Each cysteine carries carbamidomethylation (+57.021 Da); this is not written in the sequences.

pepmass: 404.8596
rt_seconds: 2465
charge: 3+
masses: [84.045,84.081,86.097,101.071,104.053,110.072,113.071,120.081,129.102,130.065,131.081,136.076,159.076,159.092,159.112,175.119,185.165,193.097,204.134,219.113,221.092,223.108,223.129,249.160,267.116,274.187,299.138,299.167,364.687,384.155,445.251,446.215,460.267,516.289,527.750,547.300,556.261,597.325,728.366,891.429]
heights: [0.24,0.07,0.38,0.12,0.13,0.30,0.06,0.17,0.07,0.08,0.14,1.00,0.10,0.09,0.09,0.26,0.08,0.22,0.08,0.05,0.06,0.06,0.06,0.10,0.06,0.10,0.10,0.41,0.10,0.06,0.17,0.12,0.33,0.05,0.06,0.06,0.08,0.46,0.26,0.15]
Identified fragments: y1 175.119 | y2 274.187 | y3 460.267 | y4 597.325 | y4++ 299.167 | y5 728.366 | y5++ 364.687 | y6 891.429 | y6++ 446.215 | y7++ 527.750 | y8++ 556.261 | b2 159.076 | a2 131.081 | int GY-CO 193.097 | int GY 221.092 | int GYY 384.155 | immonium M 104.053 | immonium H 110.072 | immonium Y 136.076 | immonium W 159.092
Best hit: TGYYMHWVR - 99%
Elemental formula: C57H77N15O13S
Mass error: +2.0 ppm
Intensity explained: 67%
Bonds covered: 8 of 8
Protein: Immunoglobulin heavy variable 1-2 (IGHV1-2, P23083)
Protein positions: 49-57
Species: Homo sapiens
Precursor neutral mass: 1211.557 Da
Residues the ladder does not order: none

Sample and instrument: Sampled organism(s): Homo sapiens. Recorded for this sample: material: serum antibodies; clinical group: pemphigus; extract: desmoglein affinity column unbound fraction; method: LC-MS/MS, Q Exactive Plus. Peptides were fragmented with HCD.